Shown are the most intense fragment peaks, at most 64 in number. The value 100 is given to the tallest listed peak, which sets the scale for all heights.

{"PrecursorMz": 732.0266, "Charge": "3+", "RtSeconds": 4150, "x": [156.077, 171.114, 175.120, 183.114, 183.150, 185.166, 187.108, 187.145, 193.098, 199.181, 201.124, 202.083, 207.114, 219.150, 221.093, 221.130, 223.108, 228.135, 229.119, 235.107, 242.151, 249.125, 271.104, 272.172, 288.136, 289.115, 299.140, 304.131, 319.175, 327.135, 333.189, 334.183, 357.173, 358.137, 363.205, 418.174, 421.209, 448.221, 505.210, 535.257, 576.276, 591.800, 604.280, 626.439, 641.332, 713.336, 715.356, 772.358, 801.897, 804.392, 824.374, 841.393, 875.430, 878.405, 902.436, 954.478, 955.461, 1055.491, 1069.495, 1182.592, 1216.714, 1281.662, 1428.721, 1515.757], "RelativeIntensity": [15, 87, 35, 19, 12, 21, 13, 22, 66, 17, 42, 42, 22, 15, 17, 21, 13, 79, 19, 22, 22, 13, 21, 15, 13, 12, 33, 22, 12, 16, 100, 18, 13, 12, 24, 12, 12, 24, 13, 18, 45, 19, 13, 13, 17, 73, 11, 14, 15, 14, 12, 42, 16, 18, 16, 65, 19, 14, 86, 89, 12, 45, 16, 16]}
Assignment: not identified
Measured neutral mass: 2193.058 Da

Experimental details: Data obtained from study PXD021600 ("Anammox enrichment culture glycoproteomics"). Species in the dataset: Candidatus Kuenenia stuttgartensis and Candidatus Brocadia sapporoensis. Conditions of this sample: material: enrichment culture biomass. Digestion enzyme: trypsin. Recorded with HCD fragmentation (instrument: Q Exactive).